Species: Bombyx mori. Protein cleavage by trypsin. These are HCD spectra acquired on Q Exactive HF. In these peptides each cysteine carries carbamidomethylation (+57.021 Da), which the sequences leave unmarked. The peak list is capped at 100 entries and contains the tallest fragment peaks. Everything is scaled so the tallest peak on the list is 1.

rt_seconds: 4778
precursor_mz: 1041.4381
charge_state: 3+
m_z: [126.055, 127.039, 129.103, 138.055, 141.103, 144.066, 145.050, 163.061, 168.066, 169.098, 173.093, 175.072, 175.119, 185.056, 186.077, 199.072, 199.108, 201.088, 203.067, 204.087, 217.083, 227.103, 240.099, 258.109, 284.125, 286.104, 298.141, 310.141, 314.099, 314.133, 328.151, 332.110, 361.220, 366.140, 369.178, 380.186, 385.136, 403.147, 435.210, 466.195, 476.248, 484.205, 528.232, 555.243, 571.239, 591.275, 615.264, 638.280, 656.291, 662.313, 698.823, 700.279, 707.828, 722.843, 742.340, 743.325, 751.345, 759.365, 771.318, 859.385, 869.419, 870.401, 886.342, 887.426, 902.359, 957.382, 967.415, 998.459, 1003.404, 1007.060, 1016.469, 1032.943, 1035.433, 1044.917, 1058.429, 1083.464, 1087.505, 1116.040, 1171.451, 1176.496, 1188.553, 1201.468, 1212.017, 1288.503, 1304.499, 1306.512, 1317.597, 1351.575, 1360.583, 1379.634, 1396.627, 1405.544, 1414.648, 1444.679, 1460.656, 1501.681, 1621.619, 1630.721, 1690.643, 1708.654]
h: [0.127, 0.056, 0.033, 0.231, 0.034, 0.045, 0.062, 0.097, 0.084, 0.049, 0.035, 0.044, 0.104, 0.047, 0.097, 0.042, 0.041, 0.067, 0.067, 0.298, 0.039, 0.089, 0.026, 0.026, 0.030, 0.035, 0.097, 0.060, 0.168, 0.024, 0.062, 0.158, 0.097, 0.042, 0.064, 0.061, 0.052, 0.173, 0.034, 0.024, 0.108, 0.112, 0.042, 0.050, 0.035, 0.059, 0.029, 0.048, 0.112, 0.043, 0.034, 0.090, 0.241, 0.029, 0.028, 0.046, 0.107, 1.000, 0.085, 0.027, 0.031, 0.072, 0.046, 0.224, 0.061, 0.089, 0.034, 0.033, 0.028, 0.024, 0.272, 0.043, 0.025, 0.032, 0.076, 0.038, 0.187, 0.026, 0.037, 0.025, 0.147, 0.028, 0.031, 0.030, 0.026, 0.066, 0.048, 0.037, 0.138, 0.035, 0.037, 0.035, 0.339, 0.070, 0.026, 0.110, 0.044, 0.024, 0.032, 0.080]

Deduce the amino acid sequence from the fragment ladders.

Precursor m/z = 1041.4381, charge = 3+, neutral mass = 3121.292 Da.

y ladder, starting at 19.018 for water plus a proton, read from the C-terminus:
y1 175.119: +156.101 = R
y3 361.220: +186.101 = maybe S + V; order not shown
y4 476.248: +115.028 = D
y5 591.275: +115.027 = D
y6 662.313: +71.038 = A
y7 759.365: +97.052 = P
y8 887.426: +128.061 = Q
y9 1016.469: +129.043 = E
y10 1087.505: +71.036 = A
y11 1188.553: +101.048 = T
y12 1317.597: +129.044 = E
y13 1414.648: +97.051 = P
y14 1501.681: +87.033 = S
y15 1630.721: +129.040 = E
Beyond the last y ion, up to the whole peptide (MH+): 1491.58 = a gap, not read here

In the b series, reading runs from the N-terminus and begins at a proton (1.007):
b2 203.067: +202.060 = maybe A + M, or D + S; order not shown
b3 332.110: +129.043 = E
b4 403.147: +71.037 = A
b6 571.239: +168.092 = maybe A + P; order not shown
b7 700.279: +129.040 = E
b8 771.318: +71.039 = A
b9 886.342: +115.024 = D
b10 957.382: +71.040 = A
b11 1058.429: +101.047 = T
b13 1304.499: +246.070 = maybe D + M; order not shown
b14 1405.544: +101.045 = T
b16 1621.619: +216.075 = maybe D + T, or E + S; order not shown
b17 1708.654: +87.035 = S

From b 1405.544, y 1630.721 and the neutral mass: 87.04 = S

These steps get as far as <gap 202.060>EA<gap 168.092>EADAT<gap 246.070>TSESPETAEQPADD<gap 186.101>R, leaving the gaps open.

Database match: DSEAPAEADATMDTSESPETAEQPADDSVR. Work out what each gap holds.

DS weighs 202.059, for the gap of 202.060.
PA weighs 168.090, for the gap of 168.092.
MD weighs 246.067, for the gap of 246.070.
SV weighs 186.100, for the gap of 186.101.
Calculated mass 3121.279 Da; observed 3121.292 Da.

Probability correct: 99%
Peak identities:
y1+: 175.119
y3+: 361.220
y4+: 476.248
y5+: 591.275
y6+: 662.313
y7+: 759.365
y7++: 380.186
y8+: 887.426
y9+: 1016.469
y10+: 1087.505
y11+: 1188.553
y12+: 1317.597
y13+: 1414.648
y13++: 707.828
y14+: 1501.681
y14++: 751.345
y15+: 1630.721
y16++: 859.385
y18++: 967.415
y19++: 1032.943
y20++: 1083.464
y22++: 1176.496
y23++: 1212.017
y26++: 1360.583
b2+: 203.067
b3+: 332.110
b4+: 403.147
b6+: 571.239
b7+: 700.279
b8+: 771.318
b9+: 886.342
b10+: 957.382
b11+: 1058.429
b13+: 1304.499
b14+: 1405.544
b16+: 1621.619
b17+: 1708.654
y7-NH3+: 742.340
y8-H2O+: 869.419
y8-NH3+: 870.401
y8-H2O++: 435.210
y9-H2O+: 998.459
y13-H2O+: 1396.627
y13-H2O++: 698.823
y26-H2O++: 1351.575
b2-H2O+: 185.056
b3-H2O+: 314.099
b4-H2O+: 385.136
b12-H2O+: 1171.451
b17-H2O+: 1690.643
a2+: 175.072
a8+: 743.325
parent-H2O+++: 1035.433
int AP-CO: 141.103
int AP: 169.098
int AT: 173.093
int SE-H2O: 199.072
int PE-CO: 199.108
int EA: 201.088
int SE: 217.083
int PE: 227.103
int EQ-H2O: 240.099
int EQ: 258.109
int PAD: 284.125
int EAP: 298.141
int PET-H2O: 310.141
int ESP: 314.133
int PET: 328.151
int EAPA: 369.178
int PAEAD: 484.205
int PETAE: 528.232
int PAEADA: 555.243
int PETAEQ: 656.291